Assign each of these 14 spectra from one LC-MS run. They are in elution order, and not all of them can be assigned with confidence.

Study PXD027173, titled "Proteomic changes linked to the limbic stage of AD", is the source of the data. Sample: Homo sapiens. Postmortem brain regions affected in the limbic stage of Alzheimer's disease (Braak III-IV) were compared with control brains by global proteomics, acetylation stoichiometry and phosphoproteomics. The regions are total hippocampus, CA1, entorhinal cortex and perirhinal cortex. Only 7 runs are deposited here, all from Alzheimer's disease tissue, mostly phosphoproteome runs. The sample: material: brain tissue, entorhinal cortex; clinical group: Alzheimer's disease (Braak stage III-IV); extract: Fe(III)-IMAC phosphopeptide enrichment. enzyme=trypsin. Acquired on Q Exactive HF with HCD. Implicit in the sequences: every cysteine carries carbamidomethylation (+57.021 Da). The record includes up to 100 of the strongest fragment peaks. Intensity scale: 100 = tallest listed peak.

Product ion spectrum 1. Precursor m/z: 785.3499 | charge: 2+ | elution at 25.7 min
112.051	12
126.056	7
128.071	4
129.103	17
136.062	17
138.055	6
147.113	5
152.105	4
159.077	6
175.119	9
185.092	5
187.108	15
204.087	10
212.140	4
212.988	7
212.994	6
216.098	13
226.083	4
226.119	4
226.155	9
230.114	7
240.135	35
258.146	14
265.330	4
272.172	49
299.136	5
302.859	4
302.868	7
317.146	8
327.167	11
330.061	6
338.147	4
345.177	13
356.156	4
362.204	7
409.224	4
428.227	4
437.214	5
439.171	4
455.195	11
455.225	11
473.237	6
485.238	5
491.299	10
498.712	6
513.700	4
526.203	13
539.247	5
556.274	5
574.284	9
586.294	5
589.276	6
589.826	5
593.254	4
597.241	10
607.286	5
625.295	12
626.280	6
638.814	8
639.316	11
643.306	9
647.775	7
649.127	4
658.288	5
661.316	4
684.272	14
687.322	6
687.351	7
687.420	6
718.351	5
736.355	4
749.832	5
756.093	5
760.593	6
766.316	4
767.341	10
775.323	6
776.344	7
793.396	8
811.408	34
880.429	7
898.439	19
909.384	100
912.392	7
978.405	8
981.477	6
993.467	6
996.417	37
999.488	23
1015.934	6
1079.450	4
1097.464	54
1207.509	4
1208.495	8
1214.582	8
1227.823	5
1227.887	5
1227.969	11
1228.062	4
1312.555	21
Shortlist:
- ASVSQTSPQSASS[+79.9663]PR [very high]
Elemental formula: C59H101N20O28P
Calculated mass: 1568.6832 Da
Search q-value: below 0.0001
Peak assignments:
159.077,b2
175.119,y1
185.092,int SP
187.108,int SV
216.098,int SQ
226.119,int PQ
230.114,int QT
240.135,b3-H2O
258.146,b3
272.172,y2
299.136,int SQT-H2O
317.146,int SQT
327.167,b4-H2O
345.177,b4
428.227,y4-H3PO4
439.171,y3
455.195,y8^2
455.225,b5-H2O
473.237,b5
498.712,y9^2
526.203,y4
556.274,b6-H2O
574.284,b6
586.294,y6-H3PO4
597.241,y5
643.306,b7-H2O
647.775,y12-H2O^2
661.316,b7
684.272,y6
736.355,precursor-H3PO4^2
749.832,y14^2
776.344,precursor-H2O^2
811.408,y8-H3PO4
898.439,y9-H3PO4
909.384,y8
978.405,y9-H2O
996.417,y9
999.488,y10-H3PO4
1079.450,y10-H2O
1097.464,y10
1207.509,y11-H2O
1208.495,y11-NH3
1214.582,y12-H3PO4
1312.555,y12

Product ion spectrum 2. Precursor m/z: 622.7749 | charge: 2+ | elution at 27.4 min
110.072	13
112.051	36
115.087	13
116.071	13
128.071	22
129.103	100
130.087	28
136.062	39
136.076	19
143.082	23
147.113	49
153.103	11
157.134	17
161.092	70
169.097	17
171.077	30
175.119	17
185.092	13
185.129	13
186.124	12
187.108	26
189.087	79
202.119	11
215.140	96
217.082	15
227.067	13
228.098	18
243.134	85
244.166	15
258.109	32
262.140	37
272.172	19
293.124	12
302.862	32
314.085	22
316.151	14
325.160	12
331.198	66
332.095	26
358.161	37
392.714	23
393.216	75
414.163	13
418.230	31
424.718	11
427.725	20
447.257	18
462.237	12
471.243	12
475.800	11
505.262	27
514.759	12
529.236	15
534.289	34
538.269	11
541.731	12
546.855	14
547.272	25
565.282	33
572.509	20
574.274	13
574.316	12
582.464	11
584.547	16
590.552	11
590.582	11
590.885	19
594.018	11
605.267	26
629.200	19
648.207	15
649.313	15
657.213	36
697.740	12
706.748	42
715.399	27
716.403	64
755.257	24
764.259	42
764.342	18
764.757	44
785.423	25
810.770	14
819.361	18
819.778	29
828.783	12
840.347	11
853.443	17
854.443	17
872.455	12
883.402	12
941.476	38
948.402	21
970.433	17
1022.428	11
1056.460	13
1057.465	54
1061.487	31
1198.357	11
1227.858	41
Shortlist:
- TSSSS[+79.9663]PLSSPSK [high]
Elemental formula: C47H82N13O24P
Calculated mass: 1243.5333 Da
Peak assignments:
129.103,y1-H2O
130.087,y1-NH3
147.113,y1
161.092,a2
171.077,b2-H2O
189.087,b2
258.109,b3-H2O
331.198,y3
392.714,y8-H3PO4^2
418.230,y4
505.262,y5
715.399,y7
1056.460,y10

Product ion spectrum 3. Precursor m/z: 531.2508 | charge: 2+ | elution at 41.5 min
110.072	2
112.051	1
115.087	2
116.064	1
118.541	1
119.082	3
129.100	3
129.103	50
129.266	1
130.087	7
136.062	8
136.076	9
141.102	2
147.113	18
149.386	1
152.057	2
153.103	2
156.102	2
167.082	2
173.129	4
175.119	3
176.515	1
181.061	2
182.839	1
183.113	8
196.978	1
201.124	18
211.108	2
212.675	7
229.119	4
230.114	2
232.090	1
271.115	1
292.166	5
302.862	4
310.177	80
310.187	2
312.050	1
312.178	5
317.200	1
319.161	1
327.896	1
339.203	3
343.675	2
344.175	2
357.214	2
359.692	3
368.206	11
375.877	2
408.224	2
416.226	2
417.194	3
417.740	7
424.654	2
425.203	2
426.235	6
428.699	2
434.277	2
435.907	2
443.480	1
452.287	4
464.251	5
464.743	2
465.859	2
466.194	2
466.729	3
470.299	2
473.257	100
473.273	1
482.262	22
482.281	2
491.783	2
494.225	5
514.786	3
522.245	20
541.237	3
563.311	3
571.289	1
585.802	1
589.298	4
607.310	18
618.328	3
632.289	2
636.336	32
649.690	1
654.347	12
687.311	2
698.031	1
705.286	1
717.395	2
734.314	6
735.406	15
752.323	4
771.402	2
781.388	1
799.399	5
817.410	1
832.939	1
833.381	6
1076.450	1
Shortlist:
- EVKLS[+79.9663]DYK [very high]
Elemental formula: C44H73N10O18P
Calculated mass: 1060.4842 Da
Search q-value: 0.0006
Peak assignments:
129.103,y1-H2O
130.087,y1-NH3
136.076,Y immonium
147.113,y1
201.124,a2
211.108,b2-H2O
229.119,b2
292.166,y2-H2O
310.177,y2
339.203,b3-H2O
357.214,b3
368.206,y6-H3PO4^2
417.194,y6^2
417.740,y7-H3PO4^2
425.203,y3
452.287,b4-H2O
466.729,y7^2
470.299,b4
482.262,precursor-H3PO4^2
494.225,y4-H3PO4
522.245,precursor-H2O^2
607.310,y5-H3PO4
654.347,b6-H3PO4
705.286,y5
734.314,b6-H2O
735.406,y6-H3PO4
752.323,b6
817.410,b7-H3PO4
833.381,y6

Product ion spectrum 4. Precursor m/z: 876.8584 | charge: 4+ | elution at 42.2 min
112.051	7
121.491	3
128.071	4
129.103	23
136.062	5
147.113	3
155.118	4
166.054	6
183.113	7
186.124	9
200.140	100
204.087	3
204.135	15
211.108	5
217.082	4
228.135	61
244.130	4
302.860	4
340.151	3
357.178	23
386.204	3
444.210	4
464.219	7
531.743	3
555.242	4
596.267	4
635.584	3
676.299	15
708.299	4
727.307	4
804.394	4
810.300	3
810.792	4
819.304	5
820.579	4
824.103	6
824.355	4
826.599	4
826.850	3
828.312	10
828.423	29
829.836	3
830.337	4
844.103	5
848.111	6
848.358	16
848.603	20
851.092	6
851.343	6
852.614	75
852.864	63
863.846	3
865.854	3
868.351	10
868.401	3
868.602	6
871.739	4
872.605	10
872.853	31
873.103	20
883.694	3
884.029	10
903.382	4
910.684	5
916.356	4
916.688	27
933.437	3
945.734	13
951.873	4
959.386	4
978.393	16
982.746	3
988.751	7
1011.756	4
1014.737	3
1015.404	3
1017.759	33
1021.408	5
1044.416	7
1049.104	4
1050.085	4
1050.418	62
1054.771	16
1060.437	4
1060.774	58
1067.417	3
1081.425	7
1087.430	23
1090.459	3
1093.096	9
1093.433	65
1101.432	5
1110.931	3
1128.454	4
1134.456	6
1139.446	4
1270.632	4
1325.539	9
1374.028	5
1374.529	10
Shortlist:
- NLESEGKPEDEGSTEDEGKS[+79.9663]DEEEKPDMEGK [high]
Elemental formula: C136H215N36O68PS
Calculated mass: 3503.3931 Da
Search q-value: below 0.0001
Peak assignments:
129.103,y1-H2O
147.113,y1
186.124,y2-H2O
200.140,a2
204.135,y2
211.108,b2-NH3
228.135,b2
340.151,b3-NH3
357.178,b3
444.210,b4
464.219,y4
531.743,y9^2
555.242,b5-H2O
596.267,y10^2
676.299,y6
804.394,y7
829.836,y14^2
830.337,y14^2 M+1
872.605,precursor-NH3^4
872.853,precursor-NH3^4 M+1
873.103,precursor-NH3^4 M+2
916.356,y24^3
933.437,y8
951.873,y16^2
1050.085,y28^3
1093.096,y29^3
1101.432,y19-H2O^2
1374.028,y24^2
1374.529,y24^2 M+1

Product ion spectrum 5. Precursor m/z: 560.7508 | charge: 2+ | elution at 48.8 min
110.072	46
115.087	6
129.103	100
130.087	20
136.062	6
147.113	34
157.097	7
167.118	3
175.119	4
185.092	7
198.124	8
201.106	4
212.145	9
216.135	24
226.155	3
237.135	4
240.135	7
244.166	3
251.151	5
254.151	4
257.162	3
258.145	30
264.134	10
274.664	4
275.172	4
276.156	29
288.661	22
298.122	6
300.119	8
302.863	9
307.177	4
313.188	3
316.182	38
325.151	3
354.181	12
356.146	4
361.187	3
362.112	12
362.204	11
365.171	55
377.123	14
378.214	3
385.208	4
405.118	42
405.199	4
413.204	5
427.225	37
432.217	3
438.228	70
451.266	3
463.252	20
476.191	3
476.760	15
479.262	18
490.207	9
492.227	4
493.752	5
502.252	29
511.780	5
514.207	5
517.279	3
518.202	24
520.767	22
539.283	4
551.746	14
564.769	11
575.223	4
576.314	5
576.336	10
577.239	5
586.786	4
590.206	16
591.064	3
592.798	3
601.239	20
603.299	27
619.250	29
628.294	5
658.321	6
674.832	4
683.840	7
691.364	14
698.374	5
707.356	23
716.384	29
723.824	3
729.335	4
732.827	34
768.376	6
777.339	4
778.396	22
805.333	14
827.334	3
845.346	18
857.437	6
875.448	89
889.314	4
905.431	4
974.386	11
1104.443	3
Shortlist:
- FVS[+79.9663]KSSEEK [very high]
Elemental formula: C45H74N11O20P
Calculated mass: 1119.4849 Da
Peak assignments:
129.103,y1-H2O
130.087,y1-NH3
147.113,y1
258.145,y2-H2O
276.156,y2
354.181,y6^2
405.199,y3
438.228,y8-H3PO4^2
492.227,y4
551.746,precursor-H2O^2
707.356,y6
827.334,b7-H2O
845.346,b7
875.448,y8-H3PO4
974.386,b8

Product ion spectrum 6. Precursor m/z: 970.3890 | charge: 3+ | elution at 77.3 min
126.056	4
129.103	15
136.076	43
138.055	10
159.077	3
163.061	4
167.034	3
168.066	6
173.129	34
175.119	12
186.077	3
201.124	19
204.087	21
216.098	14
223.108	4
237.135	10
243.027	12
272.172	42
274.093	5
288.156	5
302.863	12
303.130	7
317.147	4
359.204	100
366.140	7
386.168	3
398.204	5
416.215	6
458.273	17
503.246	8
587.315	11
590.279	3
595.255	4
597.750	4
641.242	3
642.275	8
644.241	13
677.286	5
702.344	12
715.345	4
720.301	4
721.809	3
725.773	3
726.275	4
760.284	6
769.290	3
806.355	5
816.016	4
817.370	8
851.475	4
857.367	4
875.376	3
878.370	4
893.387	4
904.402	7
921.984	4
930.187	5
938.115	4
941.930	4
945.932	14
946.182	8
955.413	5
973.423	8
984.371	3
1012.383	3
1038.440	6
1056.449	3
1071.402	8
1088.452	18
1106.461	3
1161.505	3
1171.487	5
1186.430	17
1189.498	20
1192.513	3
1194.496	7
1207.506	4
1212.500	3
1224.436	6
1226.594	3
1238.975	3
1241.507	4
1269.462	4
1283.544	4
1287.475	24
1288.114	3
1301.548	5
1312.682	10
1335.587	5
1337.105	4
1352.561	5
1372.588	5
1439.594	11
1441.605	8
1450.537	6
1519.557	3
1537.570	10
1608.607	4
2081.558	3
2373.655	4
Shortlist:
- SISQSSTDSYSSAASYTDS[+79.9663]SDDEVSPR [high]
- SISQSSTDSYSSAASYTDSS[+79.9663]DDEVSPR [very low]
Elemental formula: C113H174N31O57P
Calculated mass: 2908.1407 Da
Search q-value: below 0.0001
Peak assignments (top candidate):
136.076,Y immonium
159.077,int SA
173.129,a2
175.119,y1
201.124,b2
216.098,int SQ
272.172,y2
288.156,b3
303.130,int SQS
317.147,int SSAA
359.204,y3
398.204,b4-H2O
416.215,b4
458.273,y4
503.246,b5
587.315,y5
590.279,b6
595.255,y11-H3PO4^2
644.241,y11^2
702.344,y6
720.301,y13-H3PO4^2
725.773,y12^2
726.275,y12^2 M+1
760.284,y13-H2O^2
769.290,y13^2
806.355,b8
817.370,y7
875.376,b9-H2O
878.370,y17-H3PO4^2
893.387,b9
904.402,y8
973.423,y9-H3PO4
1038.440,b10-H2O
1056.449,b10
1071.402,y9
1088.452,y10-H3PO4
1186.430,y10
1189.498,y11-H3PO4
1212.500,b12-H2O
1269.462,y11-H2O
1283.544,b13-H2O
1287.475,y11
1301.548,b13
1352.561,y12-H3PO4
1372.588,b14
1439.594,y13-H3PO4
1441.605,b15-H2O
1450.537,y12
1519.557,y13-H2O
1537.570,y13
1608.607,y14

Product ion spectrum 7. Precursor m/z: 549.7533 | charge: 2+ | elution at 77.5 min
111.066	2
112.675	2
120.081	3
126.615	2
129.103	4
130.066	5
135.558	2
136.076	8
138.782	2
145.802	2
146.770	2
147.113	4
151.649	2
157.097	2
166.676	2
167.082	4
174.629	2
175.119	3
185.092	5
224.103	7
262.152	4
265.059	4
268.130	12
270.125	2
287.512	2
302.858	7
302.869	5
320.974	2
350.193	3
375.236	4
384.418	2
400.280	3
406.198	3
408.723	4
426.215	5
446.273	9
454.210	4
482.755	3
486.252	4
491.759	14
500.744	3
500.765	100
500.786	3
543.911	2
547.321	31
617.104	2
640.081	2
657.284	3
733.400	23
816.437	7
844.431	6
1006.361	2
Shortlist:
- SPT[+79.9663]WTALSR [moderate]
- S[+79.9663]PTWTALSR [very low]
Peak assignments (top candidate):
157.097,a2
167.082,b2-H2O
175.119,y1
185.092,b2
262.152,y2
268.130,b3-H3PO4
375.236,y3
408.723,y7-H3PO4^2
446.273,y4
454.210,b4-H3PO4
500.765,precursor-H3PO4^2
547.321,y5
733.400,y6
816.437,y7-H3PO4

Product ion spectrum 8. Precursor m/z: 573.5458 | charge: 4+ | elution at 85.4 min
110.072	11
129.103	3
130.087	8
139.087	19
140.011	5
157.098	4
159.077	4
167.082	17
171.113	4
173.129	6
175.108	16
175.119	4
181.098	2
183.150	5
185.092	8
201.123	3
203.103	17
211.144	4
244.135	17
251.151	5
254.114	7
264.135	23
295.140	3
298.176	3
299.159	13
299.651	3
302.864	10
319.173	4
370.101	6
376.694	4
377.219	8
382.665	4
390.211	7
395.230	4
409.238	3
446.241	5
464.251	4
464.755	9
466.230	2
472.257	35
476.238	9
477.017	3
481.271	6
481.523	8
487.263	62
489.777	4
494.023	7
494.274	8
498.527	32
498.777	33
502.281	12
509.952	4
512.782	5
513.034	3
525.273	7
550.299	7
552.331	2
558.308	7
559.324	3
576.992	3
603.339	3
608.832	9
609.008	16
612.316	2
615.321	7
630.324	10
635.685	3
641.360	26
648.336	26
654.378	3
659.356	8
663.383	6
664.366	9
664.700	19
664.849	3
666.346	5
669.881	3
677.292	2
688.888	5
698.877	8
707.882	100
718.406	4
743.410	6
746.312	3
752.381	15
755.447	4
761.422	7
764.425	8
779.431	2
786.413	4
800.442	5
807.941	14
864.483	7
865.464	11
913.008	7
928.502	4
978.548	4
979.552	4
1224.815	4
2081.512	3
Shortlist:
- TTS[+79.9663]PPLSIPTTHLIHQPAGSR [high]
Elemental formula: C97H160N29O33P
Calculated mass: 2290.1471 Da
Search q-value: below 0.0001
Peak assignments:
110.072,H immonium
173.129,int LS-CO
175.108,a2
175.119,y1
183.150,int PL-CO
185.092,b2-H2O
201.123,int LS
203.103,b2
211.144,int PL
244.135,y5^2
251.151,int HL
298.176,int PLS
299.159,y6-H2O^2
299.651,y6-NH3^2
319.173,y3
370.101,b3
376.694,y7^2
390.211,y4
395.230,int PPLS
466.230,b5-H3PO4
472.257,y13^3
481.271,y18^4
481.523,y18^4 M+1
487.263,y5
489.777,y9^2
509.952,y14^3
550.299,int PTTHL
558.308,y10^2
608.832,y11^2
609.008,y17^3
615.321,y6
641.360,y18^3
659.356,y12^2
663.383,int PTTHLI
666.346,b7-H3PO4
677.292,b6
698.877,y13-H2O^2
707.882,y13^2
746.312,b7-H2O
752.381,y7
764.425,y14^2
779.431,b8-H3PO4
807.941,y15^2
864.483,y16^2
865.464,y8
913.008,y17^2
978.548,y9
979.552,y9 M+1

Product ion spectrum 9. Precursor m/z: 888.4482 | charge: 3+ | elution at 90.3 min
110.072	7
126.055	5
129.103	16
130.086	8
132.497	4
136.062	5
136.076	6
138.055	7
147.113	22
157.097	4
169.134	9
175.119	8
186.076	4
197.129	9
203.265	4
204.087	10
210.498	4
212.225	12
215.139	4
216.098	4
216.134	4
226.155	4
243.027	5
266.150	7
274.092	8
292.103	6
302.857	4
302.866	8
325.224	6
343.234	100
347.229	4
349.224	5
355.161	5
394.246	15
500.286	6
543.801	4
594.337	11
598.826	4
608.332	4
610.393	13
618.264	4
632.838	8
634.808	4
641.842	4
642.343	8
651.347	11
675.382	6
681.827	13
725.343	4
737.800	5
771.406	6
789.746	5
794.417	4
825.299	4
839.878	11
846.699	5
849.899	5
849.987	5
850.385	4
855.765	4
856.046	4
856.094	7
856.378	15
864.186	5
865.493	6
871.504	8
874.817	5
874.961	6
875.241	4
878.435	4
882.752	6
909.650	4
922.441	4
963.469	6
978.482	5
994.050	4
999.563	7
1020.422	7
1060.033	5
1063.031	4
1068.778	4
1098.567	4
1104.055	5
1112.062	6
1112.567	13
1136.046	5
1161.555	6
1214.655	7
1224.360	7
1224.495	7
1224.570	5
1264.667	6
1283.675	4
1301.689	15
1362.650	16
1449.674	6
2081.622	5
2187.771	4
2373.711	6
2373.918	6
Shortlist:
- KPPAPPSPVQSQSPSTNWS[+79.9663]PAVPVK [very high]
Elemental formula: C117H184N31O38P
Calculated mass: 2662.3156 Da
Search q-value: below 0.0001
Peak assignments:
129.103,y1-H2O
130.086,y1-NH3
147.113,y1
169.134,int PV-CO
197.129,int PV
216.098,int QS
226.155,b2
266.150,int PPA
325.224,y3-H2O
343.234,y3
394.246,b4
500.286,b10^2
543.801,b11^2
598.826,b12-H2O^2
610.393,y6
632.838,y12-H3PO4^2
642.343,b13-H2O^2
651.347,b13^2
675.382,b7
681.827,y12^2
725.343,y13^2
865.493,y8-H3PO4
871.504,b9
963.469,y8
978.482,b19-H3PO4^2
999.563,b10
1112.062,b22-H3PO4^2
1112.567,b22-H3PO4^2 M+1
1214.655,b12
1264.667,y12-H3PO4
1283.675,b13-H2O
1301.689,b13
1362.650,y12
1449.674,y13

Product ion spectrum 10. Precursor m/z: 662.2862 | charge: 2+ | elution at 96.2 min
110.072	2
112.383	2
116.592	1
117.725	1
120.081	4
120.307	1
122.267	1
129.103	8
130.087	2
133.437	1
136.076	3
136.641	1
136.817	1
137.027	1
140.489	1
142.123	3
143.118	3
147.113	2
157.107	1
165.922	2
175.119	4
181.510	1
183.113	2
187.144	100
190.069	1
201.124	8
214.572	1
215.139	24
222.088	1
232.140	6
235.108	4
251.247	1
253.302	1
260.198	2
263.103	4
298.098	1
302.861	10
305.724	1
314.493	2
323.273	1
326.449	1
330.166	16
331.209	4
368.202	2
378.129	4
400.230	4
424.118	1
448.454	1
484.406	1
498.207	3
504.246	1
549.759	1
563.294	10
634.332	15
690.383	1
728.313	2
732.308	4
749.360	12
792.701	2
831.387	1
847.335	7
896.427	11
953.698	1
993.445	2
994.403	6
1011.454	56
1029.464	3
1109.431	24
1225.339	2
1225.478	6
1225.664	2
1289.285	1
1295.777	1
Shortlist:
- TIDFDAYS[+79.9663]VGR [very high]
Elemental formula: C55H83N14O22P
Calculated mass: 1322.5544 Da
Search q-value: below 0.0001
Peak assignments:
120.081,F immonium
136.076,Y immonium
157.107,y1-H2O
175.119,y1
187.144,a2
215.139,b2
232.140,y2
235.108,int AY
263.103,int DF
330.166,b3
331.209,y3
378.129,int DFD
400.230,y4-H3PO4
498.207,y4
563.294,y5-H3PO4
634.332,y6-H3PO4
732.308,y6
749.360,y7-H3PO4
847.335,y7
896.427,y8-H3PO4
994.403,y8
1011.454,y9-H3PO4
1109.431,y9

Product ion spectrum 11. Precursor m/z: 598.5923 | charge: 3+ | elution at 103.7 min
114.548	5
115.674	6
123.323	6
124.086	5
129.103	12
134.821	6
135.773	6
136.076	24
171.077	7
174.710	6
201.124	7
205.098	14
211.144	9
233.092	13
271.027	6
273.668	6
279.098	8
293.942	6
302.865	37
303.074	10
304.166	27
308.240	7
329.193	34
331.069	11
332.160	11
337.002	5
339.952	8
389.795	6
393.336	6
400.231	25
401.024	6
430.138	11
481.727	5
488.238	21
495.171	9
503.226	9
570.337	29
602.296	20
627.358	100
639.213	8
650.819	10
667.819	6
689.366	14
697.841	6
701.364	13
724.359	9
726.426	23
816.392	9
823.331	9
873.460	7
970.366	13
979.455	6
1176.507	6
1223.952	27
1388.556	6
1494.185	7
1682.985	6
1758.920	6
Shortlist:
- S[+79.9663]YVSSGEMM[+15.9949]VGGLAPGR [very high]
Elemental formula: C71H117N20O28PS2
Calculated mass: 1792.7525 Da
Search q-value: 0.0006
Peak assignments:
136.076,Y immonium
233.092,b2-H3PO4
303.074,a2
329.193,y3
331.069,b2
332.160,b3-H3PO4
400.231,y4
430.138,b3
570.337,y6
627.358,y7
726.426,y8
823.331,b8-H3PO4
873.460,y9
970.366,b9-H3PO4

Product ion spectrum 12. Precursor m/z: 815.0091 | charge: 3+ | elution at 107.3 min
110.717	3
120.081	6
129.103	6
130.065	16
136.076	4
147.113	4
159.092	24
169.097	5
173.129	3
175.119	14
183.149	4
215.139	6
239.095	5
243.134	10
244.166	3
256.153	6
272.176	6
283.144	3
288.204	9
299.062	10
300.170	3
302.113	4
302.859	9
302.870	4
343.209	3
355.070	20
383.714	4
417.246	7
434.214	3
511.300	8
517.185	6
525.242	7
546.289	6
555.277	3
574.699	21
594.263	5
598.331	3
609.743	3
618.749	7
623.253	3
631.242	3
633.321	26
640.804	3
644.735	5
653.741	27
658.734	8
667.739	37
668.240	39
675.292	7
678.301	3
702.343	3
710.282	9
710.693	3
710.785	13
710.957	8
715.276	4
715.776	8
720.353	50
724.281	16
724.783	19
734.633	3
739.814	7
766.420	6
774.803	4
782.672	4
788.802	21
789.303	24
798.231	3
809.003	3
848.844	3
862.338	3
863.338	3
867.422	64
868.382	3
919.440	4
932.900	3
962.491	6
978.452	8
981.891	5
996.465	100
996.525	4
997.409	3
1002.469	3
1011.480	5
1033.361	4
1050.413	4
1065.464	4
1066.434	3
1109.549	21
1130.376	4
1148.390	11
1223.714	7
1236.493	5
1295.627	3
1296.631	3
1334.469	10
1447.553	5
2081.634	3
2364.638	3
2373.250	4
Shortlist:
- SDKGHS[+79.9663]PEDDWIEFSSEEIR [very high]
Elemental formula: C101H148N27O42P
Calculated mass: 2442.0013 Da
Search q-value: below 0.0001
Peak assignments:
120.081,F immonium
159.092,W immonium
175.119,y1
215.139,int IE-CO
243.134,int IE
272.176,int WI-CO
288.204,y2
300.170,int WI
302.113,int DW
417.246,y3
434.214,y7^2
517.185,b9^2
525.242,b5
546.289,y4
555.277,y9^2
574.699,b10^2
594.263,b6-H3PO4
618.749,b11-H3PO4^2
633.321,y5
658.734,b11-H2O^2
667.739,b11^2
668.240,b11^2 M+1
675.292,b12-H3PO4^2
702.343,y6-H2O
715.276,b12-H2O^2
720.353,y6
724.281,b12^2
724.783,b12^2 M+1
739.814,b13-H3PO4^2
788.802,b13^2
789.303,b13^2 M+1
809.003,precursor-H2O^3
862.338,b14^2
867.422,y7
978.452,y8-H2O
996.465,y8
1033.361,b9
1050.413,b10-H3PO4
1109.549,y9
1130.376,b10-H2O
1148.390,b10
1236.493,b11-H3PO4
1295.627,y10
1296.631,y10 M+1
1334.469,b11
1447.553,b12

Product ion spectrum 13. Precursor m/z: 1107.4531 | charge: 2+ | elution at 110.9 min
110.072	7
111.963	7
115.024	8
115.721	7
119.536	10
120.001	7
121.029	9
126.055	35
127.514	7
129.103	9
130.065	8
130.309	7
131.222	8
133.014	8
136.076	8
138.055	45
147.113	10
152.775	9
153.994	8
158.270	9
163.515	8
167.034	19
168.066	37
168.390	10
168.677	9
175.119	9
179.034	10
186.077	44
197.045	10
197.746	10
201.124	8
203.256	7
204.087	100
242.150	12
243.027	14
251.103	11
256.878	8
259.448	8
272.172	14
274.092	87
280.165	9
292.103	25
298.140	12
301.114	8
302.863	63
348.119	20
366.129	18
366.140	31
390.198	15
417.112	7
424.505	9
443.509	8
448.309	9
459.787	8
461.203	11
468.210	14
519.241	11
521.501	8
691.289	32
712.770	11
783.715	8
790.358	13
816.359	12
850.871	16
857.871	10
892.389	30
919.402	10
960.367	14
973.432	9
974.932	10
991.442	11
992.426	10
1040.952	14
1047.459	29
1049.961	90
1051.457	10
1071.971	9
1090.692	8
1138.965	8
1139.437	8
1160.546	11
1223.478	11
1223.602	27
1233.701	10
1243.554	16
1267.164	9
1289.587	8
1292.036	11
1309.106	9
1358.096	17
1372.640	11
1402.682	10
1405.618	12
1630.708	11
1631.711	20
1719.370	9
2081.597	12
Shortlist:
- DSLTS[+79.9663]PEDELGAEVGDEAGDK [low]
- DSLT[+79.9663]SPEDELGAEVGDEAGDK [very low]
- DS[+79.9663]LTSPEDELGAEVGDEAGDK [very low]
Peak assignments (top candidate):
129.103,y1-H2O
147.113,y1
298.140,b3-H2O
390.198,y4
519.241,y5
691.289,y7
790.358,y8
919.402,y9
1047.459,y11
1160.546,y12
1289.587,y13
1630.708,y16
1631.711,y16 M+1

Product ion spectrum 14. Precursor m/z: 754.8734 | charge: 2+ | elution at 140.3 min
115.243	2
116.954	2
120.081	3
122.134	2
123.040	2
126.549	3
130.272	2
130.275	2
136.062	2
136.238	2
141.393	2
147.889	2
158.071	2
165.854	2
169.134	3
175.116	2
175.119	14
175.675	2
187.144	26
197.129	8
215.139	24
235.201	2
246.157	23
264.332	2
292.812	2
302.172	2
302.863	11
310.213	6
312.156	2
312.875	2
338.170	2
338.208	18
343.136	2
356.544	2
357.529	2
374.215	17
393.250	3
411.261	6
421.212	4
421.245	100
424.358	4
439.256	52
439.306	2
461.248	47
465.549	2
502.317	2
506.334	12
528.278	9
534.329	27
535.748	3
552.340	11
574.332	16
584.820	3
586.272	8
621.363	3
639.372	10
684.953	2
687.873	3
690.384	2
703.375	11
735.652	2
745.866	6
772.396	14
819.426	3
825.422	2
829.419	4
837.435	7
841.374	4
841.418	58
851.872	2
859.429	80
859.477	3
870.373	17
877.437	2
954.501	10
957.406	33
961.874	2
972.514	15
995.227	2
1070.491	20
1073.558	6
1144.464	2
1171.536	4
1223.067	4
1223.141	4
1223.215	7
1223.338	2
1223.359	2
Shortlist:
- [-17.0265]-QLLTLSS[+79.9663]ELSQAR [very high]
Elemental formula: C61H106N17O25P
Calculated mass: 1507.7283 Da
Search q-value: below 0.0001
Peak assignments:
175.119,y1
187.144,int LT-CO
197.129,a2
215.139,int LT
246.157,y2
302.172,int TLS
310.213,a3
338.208,b3
374.215,y3
411.261,a4
421.245,b4-H2O
439.256,b4
461.248,y4
534.329,b5-H2O
535.748,y9^2
552.340,b5
574.332,y5
586.272,y10^2
621.363,b6-H2O
639.372,b6
703.375,y6
745.866,precursor-H2O^2
772.396,y7-H3PO4
837.435,b8-H3PO4
859.429,y8-H3PO4
870.373,y7
957.406,y8
972.514,y9-H3PO4
1070.491,y9
1073.558,y10-H3PO4
1171.536,y10